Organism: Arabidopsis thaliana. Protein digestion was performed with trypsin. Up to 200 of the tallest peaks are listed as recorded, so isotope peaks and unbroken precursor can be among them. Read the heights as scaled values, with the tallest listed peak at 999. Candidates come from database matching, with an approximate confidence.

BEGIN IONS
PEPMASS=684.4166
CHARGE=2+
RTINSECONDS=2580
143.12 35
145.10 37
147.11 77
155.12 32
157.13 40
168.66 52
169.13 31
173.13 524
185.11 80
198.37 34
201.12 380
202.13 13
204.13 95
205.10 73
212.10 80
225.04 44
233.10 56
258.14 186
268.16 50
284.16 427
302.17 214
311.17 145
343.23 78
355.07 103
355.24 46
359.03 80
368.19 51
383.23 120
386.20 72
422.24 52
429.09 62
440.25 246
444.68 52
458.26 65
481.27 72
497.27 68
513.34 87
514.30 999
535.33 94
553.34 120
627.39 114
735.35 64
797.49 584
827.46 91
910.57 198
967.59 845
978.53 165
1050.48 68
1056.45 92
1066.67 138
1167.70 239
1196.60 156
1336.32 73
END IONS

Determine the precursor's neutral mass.
Take the m/z, subtract 1.00728, multiply what remains by 2, and you get 1366.819 Da.

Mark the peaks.
147.11  y1
173.13  a2
201.12  b2
204.13  y2
212.10  PN internal
258.14  TVG internal
284.16  b3-H2O
302.17  b3
311.17  PNV internal
368.19  PNVG internal
383.23  b4-H2O
440.25  b5-H2O
458.26  b5
497.27  y5-NH3
514.30  y5
553.34  b6-H2O
627.39  y6
797.49  y8
910.57  y9
967.59  y10
1066.67  y11
1167.70  y12

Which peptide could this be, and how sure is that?
SITVGIIGLPNVGK (99%)